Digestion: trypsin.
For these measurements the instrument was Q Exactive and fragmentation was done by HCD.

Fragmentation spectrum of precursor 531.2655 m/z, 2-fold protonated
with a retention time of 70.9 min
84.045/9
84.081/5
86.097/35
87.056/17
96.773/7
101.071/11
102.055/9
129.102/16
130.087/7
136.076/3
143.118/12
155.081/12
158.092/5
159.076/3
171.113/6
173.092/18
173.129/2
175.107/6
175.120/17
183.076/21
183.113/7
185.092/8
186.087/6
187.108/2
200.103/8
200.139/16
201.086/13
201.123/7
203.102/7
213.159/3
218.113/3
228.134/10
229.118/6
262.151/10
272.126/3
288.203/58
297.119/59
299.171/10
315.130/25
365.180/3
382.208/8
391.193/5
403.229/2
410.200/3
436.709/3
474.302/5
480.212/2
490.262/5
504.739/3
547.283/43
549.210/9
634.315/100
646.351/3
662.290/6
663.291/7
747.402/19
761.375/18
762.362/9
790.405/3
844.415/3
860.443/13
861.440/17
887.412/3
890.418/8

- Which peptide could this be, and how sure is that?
  EANLSGSDLR
Conf.: 0.99

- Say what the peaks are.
  84.045: imm. E-H2O, 86.097: imm. L/I, 87.056: imm. N, 102.055: a(1), 158.092: y(1)-NH3, 173.092: a(2), 173.129: internal LS-CO, 175.120: y(1), 183.076: b(2)-H2O, 183.113: internal LS-H2O, 186.087: internal AN, 200.139: internal NL-CO, 201.086: b(2), 201.123: internal LS, 228.134: internal NL, 229.118: internal DL, 288.203: y(2), 297.119: b(3)-H2O, 299.171: internal ANL, 315.130: b(3), 403.229: y(3), 410.200: b(4)-H2O, 490.262: y(4), 547.283: y(5), 634.315: y(6), 747.402: y(7), 844.415: y(8)-NH3, 861.440: y(8), 887.412: b(9)

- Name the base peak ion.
  Peak m/z 634.315 -> y(6): the last 6 residues (SGSDLR), charge 1+.

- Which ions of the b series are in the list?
  b2, b3 and b9.